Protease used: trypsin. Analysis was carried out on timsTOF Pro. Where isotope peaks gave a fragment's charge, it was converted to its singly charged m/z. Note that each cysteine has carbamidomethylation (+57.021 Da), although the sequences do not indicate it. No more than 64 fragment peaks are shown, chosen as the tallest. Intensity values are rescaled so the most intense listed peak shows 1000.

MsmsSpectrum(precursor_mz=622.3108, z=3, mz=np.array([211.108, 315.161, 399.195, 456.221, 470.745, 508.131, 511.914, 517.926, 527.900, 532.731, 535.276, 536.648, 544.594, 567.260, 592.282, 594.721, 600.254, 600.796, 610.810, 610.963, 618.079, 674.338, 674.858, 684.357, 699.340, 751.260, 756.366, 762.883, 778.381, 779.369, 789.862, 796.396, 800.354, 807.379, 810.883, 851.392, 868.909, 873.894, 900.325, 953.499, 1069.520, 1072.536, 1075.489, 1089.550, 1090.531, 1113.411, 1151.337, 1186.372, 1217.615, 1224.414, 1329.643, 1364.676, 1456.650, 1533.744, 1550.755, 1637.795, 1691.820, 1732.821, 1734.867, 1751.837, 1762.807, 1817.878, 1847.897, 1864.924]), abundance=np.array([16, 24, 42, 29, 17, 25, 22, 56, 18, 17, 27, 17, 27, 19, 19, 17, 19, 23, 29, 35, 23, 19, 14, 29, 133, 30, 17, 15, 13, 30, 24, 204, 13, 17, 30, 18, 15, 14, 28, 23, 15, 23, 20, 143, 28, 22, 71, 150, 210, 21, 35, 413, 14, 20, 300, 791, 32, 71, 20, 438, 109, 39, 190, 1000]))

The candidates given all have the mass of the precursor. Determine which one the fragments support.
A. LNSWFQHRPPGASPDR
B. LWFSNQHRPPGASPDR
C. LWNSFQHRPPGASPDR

A = LNSWFQHRPPGASPDR. b and y ions matched: 11 for A, 7 for B and 8 for C.

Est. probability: 99%
Identified fragments: 699.340 -> y7; 796.396 -> y8; 1089.550 -> y10; 1217.615 -> y11; 1364.676 -> y12; 1550.755 -> y13; 1637.795 -> y14; 1751.837 -> y15; 315.161 -> b3; 1069.520 -> b8; 535.276 -> b8^2; 456.221 -> y4-H2O; 778.381 -> y8-H2O; 779.369 -> y8-NH3; 1072.536 -> y10-NH3; 600.796 -> y11-NH3^2; 674.338 -> y12-NH3^2; 1533.744 -> y13-NH3; 810.883 -> y14-NH3^2; 211.108 -> b2-NH3; 1864.924 -> prec